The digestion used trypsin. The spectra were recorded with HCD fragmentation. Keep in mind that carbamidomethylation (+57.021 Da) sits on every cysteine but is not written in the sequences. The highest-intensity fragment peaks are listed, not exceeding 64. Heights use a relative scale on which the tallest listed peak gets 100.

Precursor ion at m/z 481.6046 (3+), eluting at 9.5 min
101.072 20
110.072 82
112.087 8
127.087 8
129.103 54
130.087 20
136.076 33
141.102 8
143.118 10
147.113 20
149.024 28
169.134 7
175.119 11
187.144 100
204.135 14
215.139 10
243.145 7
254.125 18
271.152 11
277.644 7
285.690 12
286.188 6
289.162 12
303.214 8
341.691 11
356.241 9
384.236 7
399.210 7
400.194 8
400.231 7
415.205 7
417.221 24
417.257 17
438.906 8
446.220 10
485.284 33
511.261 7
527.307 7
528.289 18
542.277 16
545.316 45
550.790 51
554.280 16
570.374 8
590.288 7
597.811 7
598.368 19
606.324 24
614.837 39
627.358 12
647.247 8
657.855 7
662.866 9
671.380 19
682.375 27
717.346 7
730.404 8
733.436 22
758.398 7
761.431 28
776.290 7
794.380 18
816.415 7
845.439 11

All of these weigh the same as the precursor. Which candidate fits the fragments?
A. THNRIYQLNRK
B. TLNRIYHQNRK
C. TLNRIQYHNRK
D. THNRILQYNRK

Choice B, TLNRIYHQNRK. Matching b and y ions: 4 for A, 14 for B, 10 for C and 4 for D.

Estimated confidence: 99%
Ion assignments: 147.113 [y1], 303.214 [y2], 417.257 [y3], 545.316 [y4], 682.375 [y5], 341.691 [y5++], 845.439 [y6], 614.837 [y9++], 671.380 [y10++], 215.139 [b2], 485.284 [b4], 243.145 [b4++], 598.368 [b5], 761.431 [b6], 129.103 [y1-H2O], 130.087 [y1-NH3], 286.188 [y2-NH3], 400.231 [y3-NH3], 527.307 [y4-H2O], 528.289 [y4-NH3], 606.324 [y9-NH3++], 662.866 [y10-NH3++], 187.144 [a2], 570.374 [a5], 733.436 [a6], 271.152 [int. NR], 384.236 [int. LNR], 399.210 [int. QNR], 542.277 [int. IYHQ], 101.072 [Q immonium], 110.072 [H immonium], 112.087 [R-NH3 immonium], 136.076 [Y immonium]